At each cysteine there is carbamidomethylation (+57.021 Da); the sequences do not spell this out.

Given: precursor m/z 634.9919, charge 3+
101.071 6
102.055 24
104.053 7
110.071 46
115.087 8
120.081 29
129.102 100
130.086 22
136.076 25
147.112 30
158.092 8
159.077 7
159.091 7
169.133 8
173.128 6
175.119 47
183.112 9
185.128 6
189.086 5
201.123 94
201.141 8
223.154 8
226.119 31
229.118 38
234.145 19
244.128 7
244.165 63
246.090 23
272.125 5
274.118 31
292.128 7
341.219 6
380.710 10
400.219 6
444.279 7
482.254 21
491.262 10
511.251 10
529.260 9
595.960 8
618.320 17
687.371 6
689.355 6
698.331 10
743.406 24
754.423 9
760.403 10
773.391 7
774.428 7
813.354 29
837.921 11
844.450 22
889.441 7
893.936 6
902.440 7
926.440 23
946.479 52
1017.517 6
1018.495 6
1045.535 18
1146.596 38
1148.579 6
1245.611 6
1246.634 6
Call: VEEGDKVTVGQ(+0.98)CRPLSK
Confidence: 99%
Modifications: deamidation on Q11; Chemical formula: C79H135N23O29S; Calculated mass: 1901.9517 Da; Explained intensity: 44%; Protein's organism: Neurospora crassa; Precursor neutral mass: 1901.954 Da
Fragment assignments: 102.055 = immonium E, 129.102 = y1-18, 130.086 = y1-17, 147.112 = y1, 201.123 = a2, 229.118 = b2, 234.145 = y2, 380.710 = y6^2, 400.219 = int(GDKV), 444.279 = y4, 687.371 = y12^2, 760.403 = y6, 773.391 = y14^2, 837.921 = y15^2, 889.441 = y7, 893.936 = y16-17^2, 902.440 = y16^2, 946.479 = y8, 1045.535 = y9, 1146.596 = y10

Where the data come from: Sample from Neurospora crassa. Sample details: strain: FGSC 2489; genotype: wild type; medium: Vogel's salts, pre-grown on 2% sucrose; treatment: glucomannodextrins; dose: 2 mM; time: 2 minute. Digestion was done with trypsin. Acquisition instrument: Q Exactive.